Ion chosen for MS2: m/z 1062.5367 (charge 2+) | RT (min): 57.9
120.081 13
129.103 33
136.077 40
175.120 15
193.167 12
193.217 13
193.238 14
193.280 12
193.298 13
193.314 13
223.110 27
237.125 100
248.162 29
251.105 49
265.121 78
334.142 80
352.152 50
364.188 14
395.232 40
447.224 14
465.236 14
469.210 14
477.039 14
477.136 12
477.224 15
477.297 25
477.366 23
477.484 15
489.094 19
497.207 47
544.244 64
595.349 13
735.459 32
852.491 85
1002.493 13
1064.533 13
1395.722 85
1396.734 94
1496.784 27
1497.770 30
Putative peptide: TYSYLTPDLW(diox)KETVFTK (fairly high)
Chemical formula: C100H146N20O31; Calculated mass: 2123.0463 Da; Share of listed intensity explained: 75%; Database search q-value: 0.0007; Source protein: Small ribosomal subunit protein uS5 (RPS2, P15880); Taxon: Homo sapiens; Precursor neutral mass: 2123.059 Da; Stretches of unproven order: T1-Y2, Y4-L5, P7-W10, K11-E12, T13-V14, T16-K17
Ions assigned:
- y2, 248.16
- y3, 395.23
- y5, 595.35
- y7, 852.49
- y11, 1395.72
- y12, 1496.78
- b2, 265.12
- b3, 352.15
- y1-H2O, 129.10
- b3-H2O, 334.14
- b4-H2O, 497.21
- a2, 237.13
- internal YS-CO, 223.11
- internal YS, 251.11
- internal SYL, 364.19
- internal SYLT, 465.24
- internal PDLW(diox), 544.24
- immonium F, 120.08
- immonium Y, 136.08
- y11+i, 1396.73

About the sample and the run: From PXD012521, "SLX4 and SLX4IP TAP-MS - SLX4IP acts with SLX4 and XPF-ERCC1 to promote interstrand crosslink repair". Source organism: Homo sapiens. Sample details: strain: HEK293T; material: cells; genotype: stable expression of C-terminal SFB-tagged SLX4IP; treatment: untreated; extract: tandem affinity purification (streptavidin and S-protein beads). Proteins were cut into peptides with trypsin. Instrument: Q Exactive; fragmentation: HCD.